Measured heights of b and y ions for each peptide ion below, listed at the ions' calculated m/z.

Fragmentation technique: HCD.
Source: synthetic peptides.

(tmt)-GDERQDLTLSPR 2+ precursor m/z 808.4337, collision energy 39
```
175.12 <330> [y1]
272.17 <270> [y2]
359.20 <110> [y3]
402.22 <410> [b2]
465.73 <210> [b6(2+)]
472.29 <80> [y4]
522.27 <40> [b7(2+)]
531.26 <140> [b3]
543.31 <200> [y9(2+)]
572.79 <80> [b8(2+)]
607.83 <1000> [y10(2+)]
629.34 <110> [b9(2+)]
665.34 <60> [y11(2+)]
672.85 <160> [b10(2+)]
686.42 <680> [y6]
721.38 <90> [b11(2+)]
801.45 <90> [y7]
929.51 <140> [y8]
930.45 <400> [b6]
1214.65 <60> [y10]
1257.66 <50> [b9]
1344.70 <50> [b10]
```

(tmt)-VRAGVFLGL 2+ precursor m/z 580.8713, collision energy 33
```
132.10 <170> [y1]
189.12 <430> [y2]
302.21 <130> [y3]
307.20 <30> [b4(2+)]
329.24 <30> [b1]
356.74 <90> [b5(2+)]
430.27 <640> [b6(2+)]
449.28 <20> [y4]
485.34 <20> [b2]
486.81 <1000> [b7(2+)]
515.32 <940> [b8(2+)]
712.47 <50> [b5]
859.54 <140> [b6]
972.62 <80> [b7]
1029.64 <40> [b8]
```

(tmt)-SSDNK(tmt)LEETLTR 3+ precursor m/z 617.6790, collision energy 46
```
175.12 <1000> [y1]
276.17 <150> [y2]
317.20 <190> [b1]
389.25 <120> [y3]
404.23 <110> [b2]
490.30 <340> [y4]
495.78 <530> [b5(2+)]
519.26 <720> [b3]
552.33 <200> [b6(2+)]
609.87 <30> [y8(2+)]
616.85 <270> [b7(2+)]
619.34 <230> [y5]
633.30 <190> [b4]
666.89 <50> [y9(2+)]
681.37 <170> [b8(2+)]
731.89 <40> [b9(2+)]
748.38 <140> [y6]
861.47 <120> [y7]
```

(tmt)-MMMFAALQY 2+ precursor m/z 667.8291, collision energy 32
```
182.08 <40> [y1]
310.14 <50> [y2]
361.21 <20> [b1]
492.25 <50> [b2]
623.29 <180> [b3]
770.36 <320> [b4]
841.40 <580> [b5]
912.43 <1000> [b6]
1025.52 <180> [b7]
1153.58 <10> [b8]
```

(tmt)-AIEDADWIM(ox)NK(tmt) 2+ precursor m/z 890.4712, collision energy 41
```
301.21 <670> [b1]
376.28 <210> [y1]
414.29 <290> [b2]
490.32 <220> [y2]
543.33 <210> [b3]
637.35 <20> [y3]
658.36 <610> [b4]
729.40 <120> [b5]
844.42 <1000> [b6]
936.52 <10> [y5]
1030.50 <220> [b7]
1143.59 <80> [b8]
```